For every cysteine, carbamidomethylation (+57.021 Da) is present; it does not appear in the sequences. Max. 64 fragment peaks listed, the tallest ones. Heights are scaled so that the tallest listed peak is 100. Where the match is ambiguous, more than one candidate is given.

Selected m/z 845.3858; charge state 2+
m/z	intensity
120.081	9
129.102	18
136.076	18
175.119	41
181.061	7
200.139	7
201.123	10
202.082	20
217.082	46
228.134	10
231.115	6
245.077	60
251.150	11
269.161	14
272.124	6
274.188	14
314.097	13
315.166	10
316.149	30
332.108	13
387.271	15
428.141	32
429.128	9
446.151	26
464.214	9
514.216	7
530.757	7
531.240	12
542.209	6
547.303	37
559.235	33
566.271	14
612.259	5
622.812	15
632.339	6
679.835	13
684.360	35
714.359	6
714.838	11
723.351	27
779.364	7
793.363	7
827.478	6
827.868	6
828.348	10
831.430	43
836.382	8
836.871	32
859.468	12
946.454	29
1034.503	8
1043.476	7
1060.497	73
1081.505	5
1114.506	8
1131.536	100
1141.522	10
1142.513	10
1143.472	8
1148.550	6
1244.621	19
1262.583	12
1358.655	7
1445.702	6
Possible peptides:
* DESNLANN[Deamidated]FHCLVR - confident
Calculated mass: 1688.7577 Da
Mass error: -0.4 ppm
Cleavages seen: 12 of 13
From protein: Uncharacterized protein (NEMVEDRAFT_v1g233699, A7SXL2)
Location: 197-210
Organism: Nematostella vectensis
Observed mass: 1688.757 Da
Peak labels: 175.12 -> y1, 274.19 -> y2, 387.27 -> y3, 547.30 -> y4, 684.36 -> y5, 831.43 -> y6, 946.45 -> y7, 1060.50 -> y8, 530.76 -> y8^2, 1131.54 -> y9, 566.27 -> y9^2, 1244.62 -> y10, 622.81 -> y10^2, 1358.66 -> y11, 679.84 -> y11^2, 1445.70 -> y12, 723.35 -> y12^2, 245.08 -> b2, 332.11 -> b3, 446.15 -> b4, 559.24 -> b5, 1143.47 -> b10, 1043.48 -> y8-17, 1114.51 -> y9-17, 714.84 -> y12-17^2, 779.36 -> y13-17^2, 314.10 -> b3-18, 428.14 -> b4-18, 429.13 -> b4-17, 542.21 -> b5-17, 612.26 -> b6-18, 217.08 -> a2, 531.24 -> a5, 836.38 -> prec-18^2, 836.87 -> prec-17^2, 200.14 -> int(NL-28), 202.08 -> int(SN), 228.13 -> int(NL), 315.17 -> int(SNL), 120.08 -> Imm-F

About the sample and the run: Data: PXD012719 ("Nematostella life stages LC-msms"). Sample origin: Nematostella vectensis. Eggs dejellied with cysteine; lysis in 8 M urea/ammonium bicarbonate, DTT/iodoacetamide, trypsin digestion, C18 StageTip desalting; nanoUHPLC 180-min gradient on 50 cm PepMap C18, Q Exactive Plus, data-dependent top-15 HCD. The protein sample was treated with trypsin for digestion. These are HCD spectra.